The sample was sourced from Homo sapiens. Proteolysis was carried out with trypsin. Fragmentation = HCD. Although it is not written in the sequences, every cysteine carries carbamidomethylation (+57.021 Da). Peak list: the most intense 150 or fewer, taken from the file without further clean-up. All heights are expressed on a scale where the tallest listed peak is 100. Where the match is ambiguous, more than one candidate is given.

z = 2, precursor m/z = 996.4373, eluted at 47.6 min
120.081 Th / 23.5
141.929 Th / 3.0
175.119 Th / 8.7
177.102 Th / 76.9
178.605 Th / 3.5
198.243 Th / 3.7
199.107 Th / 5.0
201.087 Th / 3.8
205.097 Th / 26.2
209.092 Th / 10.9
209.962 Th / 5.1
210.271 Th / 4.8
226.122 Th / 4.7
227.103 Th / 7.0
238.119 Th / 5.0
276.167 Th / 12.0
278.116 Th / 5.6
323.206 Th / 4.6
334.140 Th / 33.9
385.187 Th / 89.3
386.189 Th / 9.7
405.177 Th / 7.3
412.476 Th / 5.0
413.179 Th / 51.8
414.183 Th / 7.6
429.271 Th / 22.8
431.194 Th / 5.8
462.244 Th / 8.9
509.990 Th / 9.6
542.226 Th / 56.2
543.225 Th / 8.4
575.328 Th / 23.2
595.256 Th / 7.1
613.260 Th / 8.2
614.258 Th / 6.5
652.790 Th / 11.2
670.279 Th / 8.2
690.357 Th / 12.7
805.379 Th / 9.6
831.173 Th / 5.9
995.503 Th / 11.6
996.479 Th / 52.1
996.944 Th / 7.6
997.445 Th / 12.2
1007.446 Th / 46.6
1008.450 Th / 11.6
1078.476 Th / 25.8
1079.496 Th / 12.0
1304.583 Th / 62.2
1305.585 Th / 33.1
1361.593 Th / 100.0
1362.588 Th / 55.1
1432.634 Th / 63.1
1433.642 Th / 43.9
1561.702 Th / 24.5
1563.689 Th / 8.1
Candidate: EPGFEAGPEASDDDLWTR, 0.99
PTMs: none
Calculated mass: 1990.8545 Da
Error: +2.8 ppm
Protein: Trinucleotide repeat-containing gene 18 protein (TNRC18, O15417)
Position in protein: 1979-1996
Measured neutral mass: 1990.860 Da
Fragment matches: y12 = 1361.593 | internal GF-28 = 177.102 | y13 = 1432.634 | y11 = 1304.583 | b5-18 = 542.226 | y12+i = 1362.588 | b4-18 = 413.179 | y8 = 1007.446 | y13+i = 1433.642 | internal GFE = 334.140 | y11+i = 1305.585 | internal GF = 205.097 | y9 = 1078.476 | y14 = 1561.702 | immonium F = 120.081 | y4 = 575.328 | y5 = 690.357 | y2 = 276.167 | y8+i = 1008.450 | y11^2 = 652.790 | b2-18 = 209.092 | y6 = 805.379 | y3 = 462.244 | y1 = 175.119 | b5-18+i = 543.225 | b6-18 = 613.260 | b7-18 = 670.279 | b4-18+i = 414.183 | internal GFEA = 405.177 | y10-18^2 = 595.256 | b2 = 227.103 | b6-18+i = 614.258 | b4 = 431.194 | a2 = 199.107 | internal EA = 201.087